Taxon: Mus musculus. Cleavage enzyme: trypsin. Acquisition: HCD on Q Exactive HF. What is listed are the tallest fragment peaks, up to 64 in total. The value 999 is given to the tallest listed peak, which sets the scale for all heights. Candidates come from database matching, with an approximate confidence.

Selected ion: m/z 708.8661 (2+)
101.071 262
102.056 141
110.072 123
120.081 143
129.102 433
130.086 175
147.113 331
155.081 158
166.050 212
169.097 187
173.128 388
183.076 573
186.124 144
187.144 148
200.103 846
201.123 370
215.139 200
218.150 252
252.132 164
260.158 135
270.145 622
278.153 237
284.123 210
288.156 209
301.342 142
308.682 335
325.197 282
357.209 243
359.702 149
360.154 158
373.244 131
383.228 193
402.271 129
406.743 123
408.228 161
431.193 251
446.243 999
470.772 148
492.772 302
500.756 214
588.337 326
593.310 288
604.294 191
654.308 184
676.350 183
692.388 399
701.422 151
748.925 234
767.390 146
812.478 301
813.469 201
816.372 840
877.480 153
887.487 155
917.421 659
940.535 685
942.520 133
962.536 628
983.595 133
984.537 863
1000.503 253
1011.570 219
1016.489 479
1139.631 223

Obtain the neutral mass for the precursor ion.
First m/z − 1.00728, then × 2: 1415.718 Da.

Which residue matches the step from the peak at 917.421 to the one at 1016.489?
They sit 99.068 apart, and that matches valine (V) (residue mass 99.068).

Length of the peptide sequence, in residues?
Length: 13 residues.

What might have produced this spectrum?
ISSIVTPDLDDNK
Estimated confidence: almost certain

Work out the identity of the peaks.
ion	m/z
y1-H2O	129.102
y1-NH3	130.086
y1	147.113
a2	173.128
b2	201.123
a3	260.158
b3-H2O	270.145
b3	288.156
b4-H2O	383.228
y5	604.294
y7	816.372
y8	917.421
y9	1016.489

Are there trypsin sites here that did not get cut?
Count: 0.